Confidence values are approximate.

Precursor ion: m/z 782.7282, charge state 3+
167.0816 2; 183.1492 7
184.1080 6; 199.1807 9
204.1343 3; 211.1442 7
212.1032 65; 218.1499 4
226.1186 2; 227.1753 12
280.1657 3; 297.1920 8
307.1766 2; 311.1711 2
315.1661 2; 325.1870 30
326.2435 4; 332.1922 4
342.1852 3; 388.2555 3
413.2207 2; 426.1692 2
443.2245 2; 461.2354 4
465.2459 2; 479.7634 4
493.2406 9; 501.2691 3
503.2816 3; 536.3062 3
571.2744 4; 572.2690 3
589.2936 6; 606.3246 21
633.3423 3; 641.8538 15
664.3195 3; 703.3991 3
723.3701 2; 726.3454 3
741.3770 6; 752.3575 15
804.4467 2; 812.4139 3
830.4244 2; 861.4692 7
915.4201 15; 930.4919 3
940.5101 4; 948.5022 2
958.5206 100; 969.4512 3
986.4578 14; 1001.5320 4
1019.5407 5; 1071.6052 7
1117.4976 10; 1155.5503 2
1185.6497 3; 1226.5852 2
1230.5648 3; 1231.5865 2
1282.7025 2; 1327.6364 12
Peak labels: {"204.1343": "y2", "332.1922": "y3", "461.2354": "y4", "589.2936": "y5", "752.3575": "y6", "915.4201": "y7", "986.4578": "y8", "1117.4976": "y9", "1327.6364": "y11", "664.3195": "y11^2", "227.1753": "b2", "326.2435": "b3", "948.5022": "b8", "1019.5407": "b9", "315.1661": "y3-17", "443.2245": "y4-18", "572.2690": "y5-17", "830.4244": "b7-17", "930.4919": "b8-18", "1001.5320": "b9-18", "199.1807": "a2", "342.1852": "internal PLM", "413.2207": "internal APLM"}
Peptide matches:
1) LLVYTEQTAPLMAYYQEQGK | 99%
Mods: none
Chemical formula: C107H164N24O33S
Error: +0.6 ppm
Explained intensity: 28%
Bonds covered: 12 of 19
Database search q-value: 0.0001
From protein: Adenylate kinase 1 (adk1, P73302)
Position in protein: 145-164
Organism: Synechocystis sp.
Observed mass: 2345.163 Da
Order taken from the database: Y4-T8, P10-L11, G19-K20

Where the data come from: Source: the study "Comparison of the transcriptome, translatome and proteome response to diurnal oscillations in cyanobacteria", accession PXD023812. Sample species: Synechocystis sp. PCC 6803 substr. GT-I. Experimental condition: strain: PCC 6803 substrain GT-I; material: cells; medium: BG-11; setting: turbidostat photobioreactor, artificial day-night light regime, 7% CO2. Protein digestion was performed with trypsin. The fragmentation method was HCD, and the measurements were made on Q Exactive HF.